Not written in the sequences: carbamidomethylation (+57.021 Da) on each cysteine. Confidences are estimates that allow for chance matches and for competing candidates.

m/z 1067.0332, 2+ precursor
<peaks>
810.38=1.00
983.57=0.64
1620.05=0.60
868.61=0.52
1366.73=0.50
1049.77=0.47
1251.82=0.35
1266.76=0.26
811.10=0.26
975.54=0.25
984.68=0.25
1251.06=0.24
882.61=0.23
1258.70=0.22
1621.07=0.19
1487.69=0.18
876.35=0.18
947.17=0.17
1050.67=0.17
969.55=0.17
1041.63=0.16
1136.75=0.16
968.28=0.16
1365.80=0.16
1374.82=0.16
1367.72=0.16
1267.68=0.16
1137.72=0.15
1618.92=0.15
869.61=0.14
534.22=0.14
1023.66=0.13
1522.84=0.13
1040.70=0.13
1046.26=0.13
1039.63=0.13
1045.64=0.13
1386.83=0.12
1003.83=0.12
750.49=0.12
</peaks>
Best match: LAGEGSPGVN(deam)GGPAGDLYVVFR, probability 30% or another sequence or form, probability 70%
Peak labels: 750.49 (b9-H2O), 810.38 (y16^2+), 969.55 (a12), 1039.63 (y9), 1136.75 (y10), 1365.80 (y13), 1618.92 (y16)

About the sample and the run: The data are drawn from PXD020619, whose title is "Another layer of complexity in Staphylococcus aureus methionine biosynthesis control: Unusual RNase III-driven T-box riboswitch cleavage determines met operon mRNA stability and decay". The sample was taken from Staphylococcus aureus subsp. aureus str. Newman. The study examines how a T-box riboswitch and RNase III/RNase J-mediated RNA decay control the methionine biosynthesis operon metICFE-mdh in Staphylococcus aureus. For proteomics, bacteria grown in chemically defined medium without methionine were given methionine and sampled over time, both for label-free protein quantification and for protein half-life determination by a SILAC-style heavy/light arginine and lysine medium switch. Conditions of this sample: strain: Newman; material: cells; medium: chemically defined medium without methionine; treatment: methionine addition after methionine deprivation; dose: 10 mM methionine; time: 60 min after methionine addition; method: Orbitrap Elite, label-free. Protein digestion was performed with trypsin. Peptide fragmentation: CID. Fragment m/z values are accurate only to about 0.5.